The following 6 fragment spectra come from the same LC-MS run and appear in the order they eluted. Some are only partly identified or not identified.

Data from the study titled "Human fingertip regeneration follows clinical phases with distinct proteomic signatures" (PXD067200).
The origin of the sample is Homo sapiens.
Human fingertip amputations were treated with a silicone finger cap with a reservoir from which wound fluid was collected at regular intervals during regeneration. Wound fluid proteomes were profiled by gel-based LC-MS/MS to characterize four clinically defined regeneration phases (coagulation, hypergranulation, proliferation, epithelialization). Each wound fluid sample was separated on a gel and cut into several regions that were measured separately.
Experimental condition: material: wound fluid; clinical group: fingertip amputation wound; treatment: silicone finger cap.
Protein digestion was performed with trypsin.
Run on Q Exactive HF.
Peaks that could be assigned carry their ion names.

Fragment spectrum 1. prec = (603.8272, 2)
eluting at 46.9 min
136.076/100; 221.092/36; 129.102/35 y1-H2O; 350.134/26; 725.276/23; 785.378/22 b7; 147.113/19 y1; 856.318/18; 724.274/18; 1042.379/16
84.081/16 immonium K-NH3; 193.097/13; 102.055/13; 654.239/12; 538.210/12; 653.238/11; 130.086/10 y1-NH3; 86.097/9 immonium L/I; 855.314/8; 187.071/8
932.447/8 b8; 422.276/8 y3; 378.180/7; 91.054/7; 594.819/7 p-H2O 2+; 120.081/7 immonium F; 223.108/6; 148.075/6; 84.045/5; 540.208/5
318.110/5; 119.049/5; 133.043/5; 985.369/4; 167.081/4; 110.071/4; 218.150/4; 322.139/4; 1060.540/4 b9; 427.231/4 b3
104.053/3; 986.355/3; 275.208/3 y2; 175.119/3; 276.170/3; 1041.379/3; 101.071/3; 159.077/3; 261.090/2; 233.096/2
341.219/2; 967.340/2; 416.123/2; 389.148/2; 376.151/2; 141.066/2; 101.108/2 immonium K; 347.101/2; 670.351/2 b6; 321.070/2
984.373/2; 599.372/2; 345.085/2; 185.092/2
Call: (ac)-RLDGSVDFKK
Assignment confidence: uncertain, 60%

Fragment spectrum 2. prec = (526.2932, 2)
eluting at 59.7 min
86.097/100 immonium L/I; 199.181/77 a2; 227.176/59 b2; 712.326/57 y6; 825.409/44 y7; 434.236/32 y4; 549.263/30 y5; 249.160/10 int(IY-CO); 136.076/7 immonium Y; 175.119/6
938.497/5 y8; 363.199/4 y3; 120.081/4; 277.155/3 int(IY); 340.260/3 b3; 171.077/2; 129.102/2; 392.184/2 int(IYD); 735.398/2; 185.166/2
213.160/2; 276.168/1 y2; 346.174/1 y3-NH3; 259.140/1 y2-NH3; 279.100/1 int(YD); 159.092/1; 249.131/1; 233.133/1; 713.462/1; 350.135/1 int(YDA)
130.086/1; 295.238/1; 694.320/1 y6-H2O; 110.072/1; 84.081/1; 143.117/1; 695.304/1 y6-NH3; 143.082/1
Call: LLIYDASSR(me)
Assignment confidence: uncertain, 50%

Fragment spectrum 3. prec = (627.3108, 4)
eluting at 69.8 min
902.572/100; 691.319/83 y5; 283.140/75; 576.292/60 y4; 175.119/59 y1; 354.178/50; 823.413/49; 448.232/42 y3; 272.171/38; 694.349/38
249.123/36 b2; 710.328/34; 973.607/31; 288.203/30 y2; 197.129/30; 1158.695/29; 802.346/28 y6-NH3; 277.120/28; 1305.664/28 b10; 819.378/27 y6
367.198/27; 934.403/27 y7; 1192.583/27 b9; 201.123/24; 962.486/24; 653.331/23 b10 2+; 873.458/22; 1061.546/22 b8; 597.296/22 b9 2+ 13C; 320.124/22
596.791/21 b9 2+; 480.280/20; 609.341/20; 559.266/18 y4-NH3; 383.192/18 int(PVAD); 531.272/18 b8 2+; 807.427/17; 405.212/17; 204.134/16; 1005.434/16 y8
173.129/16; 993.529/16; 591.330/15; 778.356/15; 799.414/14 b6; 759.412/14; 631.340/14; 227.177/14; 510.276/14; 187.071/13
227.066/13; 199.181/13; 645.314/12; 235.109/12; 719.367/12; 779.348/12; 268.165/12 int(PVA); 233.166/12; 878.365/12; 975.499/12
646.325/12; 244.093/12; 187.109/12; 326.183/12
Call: FTDHLK(cam)YVMLPVADQDQC(cam)IR
Assignment confidence: outside chance, 30%
Runners-up: FTDH(cam)LKYVMLPVADQDQC(cam)IR, outside chance, 30%; FTD(cam)HLKYVMLPVADQDQC(cam)IR, outside chance, 5%

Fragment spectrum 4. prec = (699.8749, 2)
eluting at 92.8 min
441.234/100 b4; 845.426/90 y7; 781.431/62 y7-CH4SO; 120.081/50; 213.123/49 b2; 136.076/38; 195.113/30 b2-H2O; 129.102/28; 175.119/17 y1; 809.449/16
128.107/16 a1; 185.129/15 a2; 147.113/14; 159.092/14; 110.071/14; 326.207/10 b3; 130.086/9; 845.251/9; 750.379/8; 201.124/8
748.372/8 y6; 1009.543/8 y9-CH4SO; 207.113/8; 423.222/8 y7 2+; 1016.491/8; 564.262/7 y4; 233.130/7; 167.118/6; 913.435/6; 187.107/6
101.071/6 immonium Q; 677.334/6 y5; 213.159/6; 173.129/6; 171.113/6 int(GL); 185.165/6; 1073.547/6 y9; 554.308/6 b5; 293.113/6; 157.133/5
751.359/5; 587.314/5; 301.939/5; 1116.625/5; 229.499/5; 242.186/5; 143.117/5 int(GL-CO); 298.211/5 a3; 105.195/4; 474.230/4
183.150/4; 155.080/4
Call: (ac)-IGLDLPALNM(ox)QR
Assignment confidence: probable, 85%

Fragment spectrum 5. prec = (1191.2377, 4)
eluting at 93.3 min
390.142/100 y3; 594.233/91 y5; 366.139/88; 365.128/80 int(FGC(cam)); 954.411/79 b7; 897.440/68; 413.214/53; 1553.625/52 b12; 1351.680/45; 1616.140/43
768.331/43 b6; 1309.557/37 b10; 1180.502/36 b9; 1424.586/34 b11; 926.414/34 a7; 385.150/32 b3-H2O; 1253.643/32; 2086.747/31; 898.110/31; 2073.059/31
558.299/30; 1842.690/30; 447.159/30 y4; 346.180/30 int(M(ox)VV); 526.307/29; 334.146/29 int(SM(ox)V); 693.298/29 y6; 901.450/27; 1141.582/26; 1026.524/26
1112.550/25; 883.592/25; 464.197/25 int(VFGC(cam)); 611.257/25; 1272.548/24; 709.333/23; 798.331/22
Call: DTWVEHWPEEDEC(cam)QDEENQKQC(cam)QDLGAFTESM(ox)VVFGC(cam)PN as its M+2 isotope
Assignment confidence: favoured, 65%
Runners-up: DTWVEHWPEEDEC(cam)Q(deam)DEENQKQC(cam)QDLGAFTESM(ox)VVFGC(cam)PN as its M+1 isotope, outside chance, 10%; DTWVEHWPEEDEC(cam)QDEEN(deam)QKQC(cam)QDLGAFTESM(ox)VVFGC(cam)PN as its M+1 isotope, outside chance, 5%

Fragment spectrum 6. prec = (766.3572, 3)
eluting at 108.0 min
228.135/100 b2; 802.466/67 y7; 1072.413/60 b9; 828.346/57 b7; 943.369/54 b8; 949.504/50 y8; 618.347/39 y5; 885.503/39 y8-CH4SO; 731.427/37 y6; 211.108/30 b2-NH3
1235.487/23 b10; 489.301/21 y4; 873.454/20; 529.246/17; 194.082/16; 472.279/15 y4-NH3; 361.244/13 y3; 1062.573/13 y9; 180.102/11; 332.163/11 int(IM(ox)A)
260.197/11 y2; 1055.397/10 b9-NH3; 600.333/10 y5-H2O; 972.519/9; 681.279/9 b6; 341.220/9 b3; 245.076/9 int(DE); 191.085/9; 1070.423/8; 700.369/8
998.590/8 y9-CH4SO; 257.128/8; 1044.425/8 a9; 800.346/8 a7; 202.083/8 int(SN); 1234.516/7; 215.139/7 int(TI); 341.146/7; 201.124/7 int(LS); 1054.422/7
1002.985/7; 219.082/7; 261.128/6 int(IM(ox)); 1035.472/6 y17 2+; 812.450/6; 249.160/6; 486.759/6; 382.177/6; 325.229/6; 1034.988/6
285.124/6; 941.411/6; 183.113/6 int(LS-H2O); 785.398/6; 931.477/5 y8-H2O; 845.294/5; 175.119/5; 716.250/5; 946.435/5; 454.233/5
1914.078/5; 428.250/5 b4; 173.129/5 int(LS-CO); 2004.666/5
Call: VQLSNDFDEYIM(ox)AIEQTIK plus an aluminium ion in place of three protons (+23.958 Da), site not determined
Assignment confidence: probable, 90%